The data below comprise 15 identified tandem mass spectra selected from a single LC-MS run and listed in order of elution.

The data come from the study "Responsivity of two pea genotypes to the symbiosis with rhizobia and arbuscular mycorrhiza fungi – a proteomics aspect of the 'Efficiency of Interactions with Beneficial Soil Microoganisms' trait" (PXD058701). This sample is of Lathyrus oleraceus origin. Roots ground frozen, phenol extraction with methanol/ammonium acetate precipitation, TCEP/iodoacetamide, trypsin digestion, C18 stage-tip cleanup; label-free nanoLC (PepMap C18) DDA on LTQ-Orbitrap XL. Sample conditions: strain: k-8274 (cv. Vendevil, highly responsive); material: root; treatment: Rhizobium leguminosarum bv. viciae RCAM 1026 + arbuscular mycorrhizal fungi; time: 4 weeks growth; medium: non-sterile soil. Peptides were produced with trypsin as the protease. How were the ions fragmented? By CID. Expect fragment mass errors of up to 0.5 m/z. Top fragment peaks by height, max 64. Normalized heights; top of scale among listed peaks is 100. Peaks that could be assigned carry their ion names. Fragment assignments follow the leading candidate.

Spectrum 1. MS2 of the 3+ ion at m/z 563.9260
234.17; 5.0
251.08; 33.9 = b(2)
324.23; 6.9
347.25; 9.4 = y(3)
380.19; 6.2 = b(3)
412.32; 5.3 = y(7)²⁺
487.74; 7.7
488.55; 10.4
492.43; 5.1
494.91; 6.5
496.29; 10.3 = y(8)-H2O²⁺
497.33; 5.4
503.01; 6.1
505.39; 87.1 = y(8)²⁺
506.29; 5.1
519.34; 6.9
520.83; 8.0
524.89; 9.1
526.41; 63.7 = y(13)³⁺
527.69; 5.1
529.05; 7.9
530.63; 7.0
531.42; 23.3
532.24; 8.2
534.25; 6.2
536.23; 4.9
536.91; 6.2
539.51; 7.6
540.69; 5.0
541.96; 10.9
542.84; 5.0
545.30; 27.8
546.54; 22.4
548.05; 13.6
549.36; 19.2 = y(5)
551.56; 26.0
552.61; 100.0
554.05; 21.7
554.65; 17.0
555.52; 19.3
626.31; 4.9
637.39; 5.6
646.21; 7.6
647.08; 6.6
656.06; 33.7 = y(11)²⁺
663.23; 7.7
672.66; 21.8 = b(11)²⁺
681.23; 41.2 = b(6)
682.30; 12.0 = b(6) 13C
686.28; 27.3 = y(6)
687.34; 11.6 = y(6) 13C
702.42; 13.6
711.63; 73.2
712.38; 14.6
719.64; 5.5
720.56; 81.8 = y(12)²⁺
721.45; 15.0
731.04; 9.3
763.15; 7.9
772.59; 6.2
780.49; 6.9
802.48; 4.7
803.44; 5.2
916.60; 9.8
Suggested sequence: LHEGEDWHHSDTVK 99%

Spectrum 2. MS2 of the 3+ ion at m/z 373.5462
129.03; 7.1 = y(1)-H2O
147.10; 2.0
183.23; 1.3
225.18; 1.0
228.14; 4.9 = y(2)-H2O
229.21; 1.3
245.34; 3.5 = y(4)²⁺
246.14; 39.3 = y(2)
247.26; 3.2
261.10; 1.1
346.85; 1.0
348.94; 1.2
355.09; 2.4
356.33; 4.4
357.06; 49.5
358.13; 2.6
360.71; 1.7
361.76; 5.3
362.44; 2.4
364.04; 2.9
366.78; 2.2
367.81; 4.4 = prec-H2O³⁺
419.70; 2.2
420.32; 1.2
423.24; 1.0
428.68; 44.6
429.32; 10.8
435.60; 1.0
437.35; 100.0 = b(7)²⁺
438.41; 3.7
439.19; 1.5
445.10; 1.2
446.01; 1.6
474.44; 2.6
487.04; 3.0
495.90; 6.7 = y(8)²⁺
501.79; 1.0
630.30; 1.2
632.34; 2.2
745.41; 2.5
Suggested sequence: KIWSDKDVK 95%

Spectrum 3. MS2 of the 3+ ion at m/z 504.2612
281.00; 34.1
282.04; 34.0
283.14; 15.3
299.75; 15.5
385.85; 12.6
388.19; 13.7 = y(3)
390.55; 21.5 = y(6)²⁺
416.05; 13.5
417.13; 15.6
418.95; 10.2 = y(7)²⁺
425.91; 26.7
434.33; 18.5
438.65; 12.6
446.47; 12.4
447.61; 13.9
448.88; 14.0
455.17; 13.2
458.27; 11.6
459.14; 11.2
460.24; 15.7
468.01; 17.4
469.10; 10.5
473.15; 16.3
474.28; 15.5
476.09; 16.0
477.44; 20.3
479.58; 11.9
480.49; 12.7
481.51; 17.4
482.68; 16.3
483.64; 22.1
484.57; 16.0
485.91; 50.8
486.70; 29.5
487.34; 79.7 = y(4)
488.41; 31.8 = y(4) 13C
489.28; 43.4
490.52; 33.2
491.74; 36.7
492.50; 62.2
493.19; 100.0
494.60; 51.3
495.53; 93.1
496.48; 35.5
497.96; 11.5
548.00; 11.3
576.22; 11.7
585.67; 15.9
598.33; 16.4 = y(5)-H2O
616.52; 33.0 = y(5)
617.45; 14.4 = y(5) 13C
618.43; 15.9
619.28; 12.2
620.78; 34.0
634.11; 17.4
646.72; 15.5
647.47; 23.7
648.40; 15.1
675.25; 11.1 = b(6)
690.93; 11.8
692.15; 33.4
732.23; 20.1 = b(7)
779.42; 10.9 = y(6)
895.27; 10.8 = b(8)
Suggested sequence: SMRENGGYEVIKK 99%

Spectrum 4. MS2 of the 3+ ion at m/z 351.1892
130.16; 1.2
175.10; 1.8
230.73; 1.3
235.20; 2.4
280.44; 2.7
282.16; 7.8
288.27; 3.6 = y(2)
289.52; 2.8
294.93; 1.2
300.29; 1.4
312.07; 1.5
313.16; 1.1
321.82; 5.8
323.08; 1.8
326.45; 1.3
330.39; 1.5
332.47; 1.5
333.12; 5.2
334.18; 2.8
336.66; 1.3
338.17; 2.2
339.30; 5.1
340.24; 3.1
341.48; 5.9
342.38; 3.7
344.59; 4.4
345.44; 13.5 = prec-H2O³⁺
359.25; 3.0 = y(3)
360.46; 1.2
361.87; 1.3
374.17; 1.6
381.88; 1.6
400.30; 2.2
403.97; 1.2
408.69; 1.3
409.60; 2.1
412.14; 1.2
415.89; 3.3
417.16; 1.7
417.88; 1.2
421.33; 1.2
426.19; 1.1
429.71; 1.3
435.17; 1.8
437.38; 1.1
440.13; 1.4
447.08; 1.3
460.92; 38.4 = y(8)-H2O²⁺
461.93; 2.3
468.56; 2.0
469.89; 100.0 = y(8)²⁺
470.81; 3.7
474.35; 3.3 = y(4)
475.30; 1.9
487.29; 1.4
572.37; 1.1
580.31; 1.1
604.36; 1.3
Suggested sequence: IPHTEDAIR 90%

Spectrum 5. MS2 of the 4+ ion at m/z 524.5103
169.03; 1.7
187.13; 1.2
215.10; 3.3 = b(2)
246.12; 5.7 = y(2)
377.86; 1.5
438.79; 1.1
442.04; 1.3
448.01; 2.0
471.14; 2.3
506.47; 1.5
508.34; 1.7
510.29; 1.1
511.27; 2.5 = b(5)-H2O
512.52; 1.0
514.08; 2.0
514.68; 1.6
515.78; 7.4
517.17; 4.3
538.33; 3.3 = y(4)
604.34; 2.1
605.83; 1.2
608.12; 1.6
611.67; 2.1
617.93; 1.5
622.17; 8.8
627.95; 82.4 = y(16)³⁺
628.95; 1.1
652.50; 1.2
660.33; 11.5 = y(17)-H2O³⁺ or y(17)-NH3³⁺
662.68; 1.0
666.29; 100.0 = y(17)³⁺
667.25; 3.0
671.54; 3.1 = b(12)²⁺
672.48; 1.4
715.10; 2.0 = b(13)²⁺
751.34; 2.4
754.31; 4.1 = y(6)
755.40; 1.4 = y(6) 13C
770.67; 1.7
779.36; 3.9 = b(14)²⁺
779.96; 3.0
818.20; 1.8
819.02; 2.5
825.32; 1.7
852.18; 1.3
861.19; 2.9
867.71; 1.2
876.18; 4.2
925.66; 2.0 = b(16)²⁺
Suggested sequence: VDANEEKNKELASEYEVK 99%

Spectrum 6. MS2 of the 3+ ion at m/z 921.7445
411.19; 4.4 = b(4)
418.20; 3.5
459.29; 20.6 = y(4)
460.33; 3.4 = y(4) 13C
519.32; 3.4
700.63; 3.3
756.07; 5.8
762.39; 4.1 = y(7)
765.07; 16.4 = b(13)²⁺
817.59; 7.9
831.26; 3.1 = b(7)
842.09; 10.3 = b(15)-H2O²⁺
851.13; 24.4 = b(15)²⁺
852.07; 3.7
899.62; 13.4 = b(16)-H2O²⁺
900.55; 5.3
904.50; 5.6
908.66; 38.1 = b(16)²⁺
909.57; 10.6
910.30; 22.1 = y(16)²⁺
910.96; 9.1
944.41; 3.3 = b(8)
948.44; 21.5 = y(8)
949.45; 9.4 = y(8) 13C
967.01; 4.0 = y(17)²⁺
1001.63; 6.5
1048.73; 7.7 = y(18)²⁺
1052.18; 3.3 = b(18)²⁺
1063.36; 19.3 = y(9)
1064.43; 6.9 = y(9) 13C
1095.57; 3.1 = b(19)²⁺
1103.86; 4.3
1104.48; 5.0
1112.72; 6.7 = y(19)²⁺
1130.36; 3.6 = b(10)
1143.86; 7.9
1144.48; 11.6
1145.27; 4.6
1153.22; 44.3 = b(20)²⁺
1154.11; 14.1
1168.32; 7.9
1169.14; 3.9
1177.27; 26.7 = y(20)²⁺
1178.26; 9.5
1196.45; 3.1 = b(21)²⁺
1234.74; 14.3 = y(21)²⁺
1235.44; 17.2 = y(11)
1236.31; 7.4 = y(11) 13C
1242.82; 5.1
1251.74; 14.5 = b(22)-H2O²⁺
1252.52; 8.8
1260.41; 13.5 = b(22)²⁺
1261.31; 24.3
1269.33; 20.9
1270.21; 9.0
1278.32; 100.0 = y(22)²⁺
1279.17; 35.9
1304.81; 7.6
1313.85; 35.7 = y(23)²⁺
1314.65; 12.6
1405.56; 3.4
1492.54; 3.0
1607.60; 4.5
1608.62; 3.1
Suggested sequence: HASDEQYLGERIEGDDWTSDSQPK 99%

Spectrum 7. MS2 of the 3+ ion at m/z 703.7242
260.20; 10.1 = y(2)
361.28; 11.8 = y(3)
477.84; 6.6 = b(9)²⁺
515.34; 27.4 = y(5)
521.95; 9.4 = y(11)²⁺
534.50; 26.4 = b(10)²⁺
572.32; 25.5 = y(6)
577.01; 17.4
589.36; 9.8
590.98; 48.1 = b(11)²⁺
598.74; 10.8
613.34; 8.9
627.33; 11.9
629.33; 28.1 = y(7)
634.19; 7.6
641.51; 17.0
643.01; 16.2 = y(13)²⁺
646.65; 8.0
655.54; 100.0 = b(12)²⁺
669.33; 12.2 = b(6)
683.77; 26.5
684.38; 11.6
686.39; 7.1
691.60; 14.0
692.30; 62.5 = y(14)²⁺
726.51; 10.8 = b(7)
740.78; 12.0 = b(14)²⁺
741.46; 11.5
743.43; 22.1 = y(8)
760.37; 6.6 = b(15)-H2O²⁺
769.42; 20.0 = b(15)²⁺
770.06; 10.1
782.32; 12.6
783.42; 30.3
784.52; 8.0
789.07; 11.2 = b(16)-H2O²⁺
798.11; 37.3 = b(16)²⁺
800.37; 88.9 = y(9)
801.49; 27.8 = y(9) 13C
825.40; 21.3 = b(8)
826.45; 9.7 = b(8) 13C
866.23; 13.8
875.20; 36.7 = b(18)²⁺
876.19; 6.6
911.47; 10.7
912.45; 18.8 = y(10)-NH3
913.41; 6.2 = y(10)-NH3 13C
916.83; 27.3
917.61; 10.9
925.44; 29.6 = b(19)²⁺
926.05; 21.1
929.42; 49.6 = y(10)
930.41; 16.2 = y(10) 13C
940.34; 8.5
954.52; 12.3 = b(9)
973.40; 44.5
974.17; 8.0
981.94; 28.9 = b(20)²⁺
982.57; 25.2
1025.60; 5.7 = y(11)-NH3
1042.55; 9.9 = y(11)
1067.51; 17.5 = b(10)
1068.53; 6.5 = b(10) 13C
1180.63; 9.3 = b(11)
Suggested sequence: VIKEAQGVEIIEGNGGPGTIK 99%

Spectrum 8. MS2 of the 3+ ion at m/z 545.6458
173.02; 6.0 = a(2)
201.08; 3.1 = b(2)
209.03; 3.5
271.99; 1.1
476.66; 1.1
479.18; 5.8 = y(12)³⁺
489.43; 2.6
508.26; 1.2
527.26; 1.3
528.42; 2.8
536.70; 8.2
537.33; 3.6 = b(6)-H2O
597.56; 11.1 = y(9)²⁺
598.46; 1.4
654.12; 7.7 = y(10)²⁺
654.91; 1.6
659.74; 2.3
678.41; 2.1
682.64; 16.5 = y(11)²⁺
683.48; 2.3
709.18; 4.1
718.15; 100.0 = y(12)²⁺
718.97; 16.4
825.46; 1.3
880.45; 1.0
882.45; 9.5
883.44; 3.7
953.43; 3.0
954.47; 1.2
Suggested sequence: SIAGIITERDYLRK 90%

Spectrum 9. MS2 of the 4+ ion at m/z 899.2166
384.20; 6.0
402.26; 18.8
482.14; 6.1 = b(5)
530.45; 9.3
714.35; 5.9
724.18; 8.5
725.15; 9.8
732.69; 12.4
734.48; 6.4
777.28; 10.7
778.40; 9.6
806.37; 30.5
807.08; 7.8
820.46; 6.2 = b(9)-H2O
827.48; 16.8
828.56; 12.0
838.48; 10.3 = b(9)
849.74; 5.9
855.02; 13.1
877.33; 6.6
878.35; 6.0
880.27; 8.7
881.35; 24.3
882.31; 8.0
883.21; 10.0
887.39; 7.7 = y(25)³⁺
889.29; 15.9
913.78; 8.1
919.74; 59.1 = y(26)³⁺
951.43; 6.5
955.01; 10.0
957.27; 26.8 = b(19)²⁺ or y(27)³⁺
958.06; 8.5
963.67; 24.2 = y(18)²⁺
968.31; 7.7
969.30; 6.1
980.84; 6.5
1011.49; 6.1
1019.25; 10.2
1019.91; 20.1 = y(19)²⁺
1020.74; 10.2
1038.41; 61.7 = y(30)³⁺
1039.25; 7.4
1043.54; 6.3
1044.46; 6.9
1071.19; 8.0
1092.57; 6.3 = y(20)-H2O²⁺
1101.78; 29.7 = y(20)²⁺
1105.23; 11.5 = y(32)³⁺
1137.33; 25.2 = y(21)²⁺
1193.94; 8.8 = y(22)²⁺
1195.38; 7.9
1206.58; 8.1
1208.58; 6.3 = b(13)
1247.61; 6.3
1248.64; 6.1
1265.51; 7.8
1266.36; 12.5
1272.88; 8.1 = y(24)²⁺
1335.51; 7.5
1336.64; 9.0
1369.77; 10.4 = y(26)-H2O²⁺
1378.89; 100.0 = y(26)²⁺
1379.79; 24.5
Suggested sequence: APITVGDAIPDGTLAYLDEENKPQSVSIHSLSAGK 90%

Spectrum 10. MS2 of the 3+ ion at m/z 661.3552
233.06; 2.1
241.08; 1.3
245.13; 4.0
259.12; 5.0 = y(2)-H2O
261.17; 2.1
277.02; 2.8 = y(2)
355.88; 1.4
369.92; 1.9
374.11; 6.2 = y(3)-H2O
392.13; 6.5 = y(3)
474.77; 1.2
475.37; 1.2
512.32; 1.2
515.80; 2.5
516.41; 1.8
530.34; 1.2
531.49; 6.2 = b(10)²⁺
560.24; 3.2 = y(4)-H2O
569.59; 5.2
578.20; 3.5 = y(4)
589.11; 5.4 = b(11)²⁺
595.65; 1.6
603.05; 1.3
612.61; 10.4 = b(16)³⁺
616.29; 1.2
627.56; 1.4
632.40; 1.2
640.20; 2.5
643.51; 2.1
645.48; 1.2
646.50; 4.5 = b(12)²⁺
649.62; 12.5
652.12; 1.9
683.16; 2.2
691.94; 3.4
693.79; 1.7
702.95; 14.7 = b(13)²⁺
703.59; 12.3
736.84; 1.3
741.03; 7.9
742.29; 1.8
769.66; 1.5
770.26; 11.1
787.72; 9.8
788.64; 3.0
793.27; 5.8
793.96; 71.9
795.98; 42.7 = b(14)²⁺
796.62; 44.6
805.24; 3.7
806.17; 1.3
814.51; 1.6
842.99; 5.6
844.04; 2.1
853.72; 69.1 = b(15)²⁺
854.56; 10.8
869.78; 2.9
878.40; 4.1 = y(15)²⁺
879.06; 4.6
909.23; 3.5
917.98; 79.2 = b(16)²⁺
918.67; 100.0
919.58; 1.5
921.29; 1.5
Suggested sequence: LIKGPTKPLLDDLWDEE 99%

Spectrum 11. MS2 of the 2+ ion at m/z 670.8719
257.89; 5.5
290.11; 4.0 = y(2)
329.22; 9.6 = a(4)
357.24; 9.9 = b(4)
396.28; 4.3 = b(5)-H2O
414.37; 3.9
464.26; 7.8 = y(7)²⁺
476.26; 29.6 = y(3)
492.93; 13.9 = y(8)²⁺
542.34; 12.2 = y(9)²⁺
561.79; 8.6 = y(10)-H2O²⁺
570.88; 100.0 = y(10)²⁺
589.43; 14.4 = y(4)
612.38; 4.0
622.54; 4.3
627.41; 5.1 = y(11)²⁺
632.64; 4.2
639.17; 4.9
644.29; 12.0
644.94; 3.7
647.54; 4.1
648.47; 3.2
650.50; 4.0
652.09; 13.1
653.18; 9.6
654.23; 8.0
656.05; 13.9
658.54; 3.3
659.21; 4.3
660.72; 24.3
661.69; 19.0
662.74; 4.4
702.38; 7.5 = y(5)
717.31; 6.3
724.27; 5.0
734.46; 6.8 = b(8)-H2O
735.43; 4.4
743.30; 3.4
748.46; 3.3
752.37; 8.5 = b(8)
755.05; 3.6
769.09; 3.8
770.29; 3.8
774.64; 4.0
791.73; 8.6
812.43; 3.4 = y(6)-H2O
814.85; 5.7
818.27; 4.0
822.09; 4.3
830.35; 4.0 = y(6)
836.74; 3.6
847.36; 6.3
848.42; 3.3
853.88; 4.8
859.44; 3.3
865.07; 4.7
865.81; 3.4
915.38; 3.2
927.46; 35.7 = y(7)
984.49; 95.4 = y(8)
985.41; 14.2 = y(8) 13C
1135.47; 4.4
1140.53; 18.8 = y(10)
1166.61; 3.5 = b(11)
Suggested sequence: SIGVGPQLIWDR 99%

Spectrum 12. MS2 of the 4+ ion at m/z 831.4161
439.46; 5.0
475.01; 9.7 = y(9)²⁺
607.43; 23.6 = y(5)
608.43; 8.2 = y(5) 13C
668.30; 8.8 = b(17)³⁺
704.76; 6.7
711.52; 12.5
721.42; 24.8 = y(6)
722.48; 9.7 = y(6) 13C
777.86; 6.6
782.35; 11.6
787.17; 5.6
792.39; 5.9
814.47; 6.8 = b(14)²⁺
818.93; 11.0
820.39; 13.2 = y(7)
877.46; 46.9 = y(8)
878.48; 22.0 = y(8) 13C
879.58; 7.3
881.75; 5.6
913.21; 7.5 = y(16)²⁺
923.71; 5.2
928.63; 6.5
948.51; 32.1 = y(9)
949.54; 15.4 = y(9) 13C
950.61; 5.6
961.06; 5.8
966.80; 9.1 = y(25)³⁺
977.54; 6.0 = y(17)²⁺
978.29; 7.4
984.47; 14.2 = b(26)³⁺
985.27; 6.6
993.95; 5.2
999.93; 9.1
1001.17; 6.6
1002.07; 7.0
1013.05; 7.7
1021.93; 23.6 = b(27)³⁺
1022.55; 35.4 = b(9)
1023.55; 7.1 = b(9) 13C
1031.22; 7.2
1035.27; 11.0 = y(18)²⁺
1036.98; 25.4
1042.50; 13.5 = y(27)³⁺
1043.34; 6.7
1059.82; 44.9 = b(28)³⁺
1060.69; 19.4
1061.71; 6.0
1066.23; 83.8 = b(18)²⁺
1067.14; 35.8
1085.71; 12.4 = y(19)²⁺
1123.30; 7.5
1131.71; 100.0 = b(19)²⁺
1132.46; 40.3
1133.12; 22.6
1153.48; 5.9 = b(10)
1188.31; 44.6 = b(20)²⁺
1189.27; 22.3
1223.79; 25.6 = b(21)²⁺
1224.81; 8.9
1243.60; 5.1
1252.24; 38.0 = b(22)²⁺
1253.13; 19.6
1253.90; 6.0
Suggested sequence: VVQVDHSAWMTDEEFAREMIAGVNPHIIK 99%

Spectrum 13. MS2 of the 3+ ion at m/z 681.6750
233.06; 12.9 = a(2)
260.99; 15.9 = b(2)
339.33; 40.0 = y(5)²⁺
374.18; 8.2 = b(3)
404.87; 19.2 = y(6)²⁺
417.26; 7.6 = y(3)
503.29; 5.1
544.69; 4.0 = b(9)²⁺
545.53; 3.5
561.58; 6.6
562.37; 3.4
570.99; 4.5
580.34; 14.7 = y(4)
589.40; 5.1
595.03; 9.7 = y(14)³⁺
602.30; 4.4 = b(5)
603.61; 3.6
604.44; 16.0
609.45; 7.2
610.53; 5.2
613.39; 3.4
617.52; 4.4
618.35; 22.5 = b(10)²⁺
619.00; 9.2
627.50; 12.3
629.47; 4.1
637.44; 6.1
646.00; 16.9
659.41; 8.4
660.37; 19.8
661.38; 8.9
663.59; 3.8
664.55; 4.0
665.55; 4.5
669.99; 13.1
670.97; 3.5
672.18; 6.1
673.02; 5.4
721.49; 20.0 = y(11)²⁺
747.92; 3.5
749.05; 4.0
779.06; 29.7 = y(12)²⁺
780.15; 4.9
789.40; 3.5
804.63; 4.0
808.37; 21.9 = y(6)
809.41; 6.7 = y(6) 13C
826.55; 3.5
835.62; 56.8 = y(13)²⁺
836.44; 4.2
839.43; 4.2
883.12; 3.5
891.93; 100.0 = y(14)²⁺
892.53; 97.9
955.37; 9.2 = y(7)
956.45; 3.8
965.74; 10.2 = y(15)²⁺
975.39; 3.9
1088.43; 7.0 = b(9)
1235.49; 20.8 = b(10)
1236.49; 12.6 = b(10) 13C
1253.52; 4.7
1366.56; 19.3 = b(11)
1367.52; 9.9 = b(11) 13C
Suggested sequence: LFLLDYHDAFMPYLER 99%

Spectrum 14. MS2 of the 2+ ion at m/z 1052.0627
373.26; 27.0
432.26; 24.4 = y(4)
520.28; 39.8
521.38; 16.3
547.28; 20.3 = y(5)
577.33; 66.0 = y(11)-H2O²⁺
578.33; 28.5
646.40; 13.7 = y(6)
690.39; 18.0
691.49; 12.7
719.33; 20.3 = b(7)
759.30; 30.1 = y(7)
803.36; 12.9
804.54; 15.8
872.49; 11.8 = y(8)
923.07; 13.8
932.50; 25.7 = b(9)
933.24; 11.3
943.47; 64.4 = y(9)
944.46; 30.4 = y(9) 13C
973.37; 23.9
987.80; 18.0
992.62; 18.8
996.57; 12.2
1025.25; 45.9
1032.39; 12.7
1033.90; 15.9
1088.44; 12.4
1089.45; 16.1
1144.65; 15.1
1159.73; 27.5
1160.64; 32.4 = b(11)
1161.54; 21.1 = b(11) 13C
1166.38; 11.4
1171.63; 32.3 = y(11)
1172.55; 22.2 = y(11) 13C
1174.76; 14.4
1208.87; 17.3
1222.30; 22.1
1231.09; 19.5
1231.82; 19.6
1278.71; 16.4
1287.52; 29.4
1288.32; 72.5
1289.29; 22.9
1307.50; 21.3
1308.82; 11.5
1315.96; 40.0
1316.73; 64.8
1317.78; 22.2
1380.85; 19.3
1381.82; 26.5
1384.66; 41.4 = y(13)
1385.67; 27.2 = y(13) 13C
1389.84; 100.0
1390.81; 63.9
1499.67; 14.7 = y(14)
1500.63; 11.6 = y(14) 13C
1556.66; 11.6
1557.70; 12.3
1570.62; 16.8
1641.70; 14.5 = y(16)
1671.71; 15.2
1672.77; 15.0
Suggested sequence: KYGLAADNVLDALLVDAEGR 99%

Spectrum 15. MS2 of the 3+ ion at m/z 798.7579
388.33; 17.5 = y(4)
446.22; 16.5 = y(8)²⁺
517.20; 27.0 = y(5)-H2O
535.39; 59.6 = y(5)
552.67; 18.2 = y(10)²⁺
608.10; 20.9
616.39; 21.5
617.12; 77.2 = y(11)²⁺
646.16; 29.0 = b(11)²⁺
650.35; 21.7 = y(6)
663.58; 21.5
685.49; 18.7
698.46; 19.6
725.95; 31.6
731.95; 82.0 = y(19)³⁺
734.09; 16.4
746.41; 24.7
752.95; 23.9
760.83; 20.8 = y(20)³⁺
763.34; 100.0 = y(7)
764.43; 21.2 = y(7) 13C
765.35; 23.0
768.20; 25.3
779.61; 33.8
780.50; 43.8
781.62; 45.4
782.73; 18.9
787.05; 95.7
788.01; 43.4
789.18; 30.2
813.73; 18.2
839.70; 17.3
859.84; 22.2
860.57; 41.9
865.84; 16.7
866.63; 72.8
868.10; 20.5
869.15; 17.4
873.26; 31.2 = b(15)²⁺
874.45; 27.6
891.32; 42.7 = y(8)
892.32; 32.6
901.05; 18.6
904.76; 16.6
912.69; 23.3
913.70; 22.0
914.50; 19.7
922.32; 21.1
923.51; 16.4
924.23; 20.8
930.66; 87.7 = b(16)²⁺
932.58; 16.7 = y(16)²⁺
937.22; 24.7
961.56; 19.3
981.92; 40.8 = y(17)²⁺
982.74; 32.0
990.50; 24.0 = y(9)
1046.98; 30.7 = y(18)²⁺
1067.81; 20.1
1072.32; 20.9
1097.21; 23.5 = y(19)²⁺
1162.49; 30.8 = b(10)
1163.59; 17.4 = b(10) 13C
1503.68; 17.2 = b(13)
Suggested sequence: NSTEVQKFIDELVKIDFPGSK 99%